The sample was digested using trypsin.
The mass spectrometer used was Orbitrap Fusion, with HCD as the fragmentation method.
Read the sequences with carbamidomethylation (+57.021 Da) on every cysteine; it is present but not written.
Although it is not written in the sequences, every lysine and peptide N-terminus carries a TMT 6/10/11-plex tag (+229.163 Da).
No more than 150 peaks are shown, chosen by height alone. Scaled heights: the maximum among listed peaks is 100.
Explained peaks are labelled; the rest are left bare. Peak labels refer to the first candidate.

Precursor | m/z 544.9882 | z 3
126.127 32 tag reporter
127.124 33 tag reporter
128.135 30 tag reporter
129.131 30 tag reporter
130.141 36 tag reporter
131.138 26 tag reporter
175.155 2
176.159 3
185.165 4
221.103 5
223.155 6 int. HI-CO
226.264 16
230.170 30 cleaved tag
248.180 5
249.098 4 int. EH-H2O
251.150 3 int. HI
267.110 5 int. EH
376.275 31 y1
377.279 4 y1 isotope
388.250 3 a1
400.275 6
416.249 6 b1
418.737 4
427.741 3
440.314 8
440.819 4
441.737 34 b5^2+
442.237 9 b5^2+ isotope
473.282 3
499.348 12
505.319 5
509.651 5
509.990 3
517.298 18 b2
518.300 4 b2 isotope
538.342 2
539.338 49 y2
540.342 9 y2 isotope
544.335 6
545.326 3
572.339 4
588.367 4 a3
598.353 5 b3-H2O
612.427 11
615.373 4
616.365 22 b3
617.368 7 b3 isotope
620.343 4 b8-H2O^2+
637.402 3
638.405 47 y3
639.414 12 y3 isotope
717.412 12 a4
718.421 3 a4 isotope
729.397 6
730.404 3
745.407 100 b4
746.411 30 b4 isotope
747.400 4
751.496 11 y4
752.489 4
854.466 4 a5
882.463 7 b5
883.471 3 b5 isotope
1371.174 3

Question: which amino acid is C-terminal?
K, lysine.

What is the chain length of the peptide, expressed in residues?
The peptide is 9 residues long.

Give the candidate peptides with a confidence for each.
WTVEHIVYK [99%]

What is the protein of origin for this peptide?
DNA mismatch repair protein Mlh1 (MLH1, P40692), residues 714 to 722.

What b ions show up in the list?
b1, b2, b3, b4 and b5.

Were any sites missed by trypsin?
Missed sites: 0.